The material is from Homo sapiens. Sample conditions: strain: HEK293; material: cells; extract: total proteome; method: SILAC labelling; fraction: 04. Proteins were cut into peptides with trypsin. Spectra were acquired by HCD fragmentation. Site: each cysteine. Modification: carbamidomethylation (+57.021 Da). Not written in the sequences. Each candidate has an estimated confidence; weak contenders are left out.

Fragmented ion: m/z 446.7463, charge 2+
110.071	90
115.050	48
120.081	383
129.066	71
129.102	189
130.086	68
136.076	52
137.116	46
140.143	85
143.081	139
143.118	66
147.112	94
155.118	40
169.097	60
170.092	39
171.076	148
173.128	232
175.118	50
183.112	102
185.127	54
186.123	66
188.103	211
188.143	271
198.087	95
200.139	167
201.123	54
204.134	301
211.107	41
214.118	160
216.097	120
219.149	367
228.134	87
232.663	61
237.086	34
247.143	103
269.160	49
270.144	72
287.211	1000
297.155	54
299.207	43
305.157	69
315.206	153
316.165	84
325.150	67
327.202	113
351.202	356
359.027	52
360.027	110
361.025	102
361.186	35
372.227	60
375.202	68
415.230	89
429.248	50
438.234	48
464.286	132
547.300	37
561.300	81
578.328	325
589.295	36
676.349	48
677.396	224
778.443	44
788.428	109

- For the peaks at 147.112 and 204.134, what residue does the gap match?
  The gap equals 57.022 and corresponds to glycine (G), which has a residue mass of 57.021.

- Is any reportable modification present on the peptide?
  The answer is no.

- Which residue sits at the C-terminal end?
  The residue is lysine (K).

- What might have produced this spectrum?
  - NTVNLFGK (confidence 99%)

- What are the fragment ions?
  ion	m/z
imm. F	120.081
y1-H2O	129.102
y1-NH3	130.086
y1	147.112
y2-H2O	186.123
a2	188.103
b2-H2O	198.087
y2	204.134
b2	216.097
b3-H2O	297.155
int VNL	327.202
y3	351.202
int NLF	375.202
precursor-NH3++	438.234
y4	464.286
y5-NH3	561.300
y5	578.328
y6	677.396
y7	778.443

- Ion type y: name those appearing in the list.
  y1, y2, y3, y4, y5, y6 and y7.

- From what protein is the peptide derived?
  Nuclear factor NF-kappa-B p105 subunit (NFKB1, P19838), residues 453 to 460.